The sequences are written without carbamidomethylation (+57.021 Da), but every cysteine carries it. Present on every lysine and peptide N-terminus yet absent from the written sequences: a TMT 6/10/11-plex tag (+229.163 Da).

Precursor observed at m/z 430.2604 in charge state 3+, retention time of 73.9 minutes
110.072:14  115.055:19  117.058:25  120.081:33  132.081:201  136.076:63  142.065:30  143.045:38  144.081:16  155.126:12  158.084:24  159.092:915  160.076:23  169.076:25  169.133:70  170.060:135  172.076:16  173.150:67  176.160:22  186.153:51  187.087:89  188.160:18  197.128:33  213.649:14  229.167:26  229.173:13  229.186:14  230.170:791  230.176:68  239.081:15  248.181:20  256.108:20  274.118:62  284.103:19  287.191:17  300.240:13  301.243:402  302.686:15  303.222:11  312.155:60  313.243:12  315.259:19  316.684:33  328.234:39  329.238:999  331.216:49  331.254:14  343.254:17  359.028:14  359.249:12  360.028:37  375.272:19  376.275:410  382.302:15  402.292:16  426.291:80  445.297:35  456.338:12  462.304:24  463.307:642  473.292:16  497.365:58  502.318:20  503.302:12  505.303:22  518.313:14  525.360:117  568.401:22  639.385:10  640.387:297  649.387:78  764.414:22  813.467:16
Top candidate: VPVDWSK
Conf.: very high
Modified residues: only the fixed ones | Elemental formula: C55[13C]8H99N11[15N]2O15 | Calculated monoisotopic mass: 1287.7593 Da | Precursor error: +0.1 ppm | Cleavages seen: 6 of 6 | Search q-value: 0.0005 | Taxon: Homo sapiens | Order not fixed by the main ion series: none
Annotated peaks: 159.09 -> immonium W, 169.13 -> internal PV-CO, 197.13 -> internal PV, 230.17 -> cleaved tag, 256.11 -> internal WS-H2O, 274.12 -> internal WS, 301.24 -> a1, 312.16 -> internal PVD, 316.68 -> y3-NH3++, 329.24 -> b1, 359.25 -> y1-NH3, 376.28 -> y1, 426.29 -> b2, 445.30 -> y2-H2O, 463.31 -> y2, 497.37 -> a3, 525.36 -> b3, 640.39 -> b4, 649.39 -> y3, 764.41 -> y4

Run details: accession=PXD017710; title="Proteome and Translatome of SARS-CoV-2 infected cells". Sample: Homo sapiens. Protein digestion was performed with trypsin. Precursors were fragmented using HCD; instrument: Q Exactive HF.